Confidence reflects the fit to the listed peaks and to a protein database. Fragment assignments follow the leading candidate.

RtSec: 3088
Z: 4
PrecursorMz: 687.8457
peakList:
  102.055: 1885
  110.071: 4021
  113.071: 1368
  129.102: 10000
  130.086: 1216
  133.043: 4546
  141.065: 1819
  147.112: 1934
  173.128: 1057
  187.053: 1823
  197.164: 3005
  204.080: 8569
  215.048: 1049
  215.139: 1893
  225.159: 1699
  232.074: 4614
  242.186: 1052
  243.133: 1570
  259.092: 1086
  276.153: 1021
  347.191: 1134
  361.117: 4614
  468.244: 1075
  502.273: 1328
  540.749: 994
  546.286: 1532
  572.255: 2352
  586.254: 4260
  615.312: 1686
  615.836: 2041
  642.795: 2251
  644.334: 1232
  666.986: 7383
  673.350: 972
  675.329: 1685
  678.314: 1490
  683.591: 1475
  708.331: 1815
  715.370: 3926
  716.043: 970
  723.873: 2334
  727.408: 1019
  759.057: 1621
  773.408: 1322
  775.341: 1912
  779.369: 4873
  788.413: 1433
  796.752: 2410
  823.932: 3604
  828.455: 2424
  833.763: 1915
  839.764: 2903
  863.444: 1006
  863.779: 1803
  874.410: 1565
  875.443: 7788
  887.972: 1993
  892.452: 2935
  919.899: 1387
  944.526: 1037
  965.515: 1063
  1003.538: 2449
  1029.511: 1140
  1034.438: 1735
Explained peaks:
102.055 immonium E
129.102 y1-H2O
130.086 y1-NH3
133.043 a1
147.112 y1
204.080 a2
215.139 internal EL-CO
232.074 b2
242.186 internal LK
243.133 internal EL
259.092 internal EE
276.153 y2
347.191 y3
361.117 b3
502.273 y9^2+
546.286 y5
615.836 y11^2+
673.350 y12^2+
675.329 y6
683.591 precursor-NH3^4+
716.043 y19^3+
723.873 y13^2+
759.057 y20^3+
773.408 y14^2+
788.413 y7
796.752 y21^3+
823.932 y15^2+
839.764 y22^3+
863.444 y23^3+
863.779 y23^3+ 13C
875.443 y8
887.972 y16^2+
944.526 y17^2+
1003.538 y9
Proposed sequence: C[Carbamidomethyl]AELEEELKTVTN[Deamidated]NLKSLEAQAEK
Est. probability: 0.90
Other contenders: C[Carbamidomethyl]AELEEELKTVTNN[Deamidated]LKSLEAQAEK - 0.10
The fragments leave the site open.
Elemental formula: C115H194N30O45S
Theoretical neutral mass: 2747.3535 Da
Share of listed intensity explained: 57%
Backbone bonds with an ion: 20 of 23
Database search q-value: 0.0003
Protein: Tropomyosin alpha-1 chain (TPM1, P09493)
Residues: 190-213
Species: Homo sapiens
Observed mass: 2747.354 Da

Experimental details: Sampled organism(s): Homo sapiens. Recorded for this sample: material: right atrium biopsy; clinical group: mitral valve regurgitation; fraction: 12. Digestion of the proteins employed trypsin. The instrument in this experiment was Q Exactive; ions were fragmented by HCD.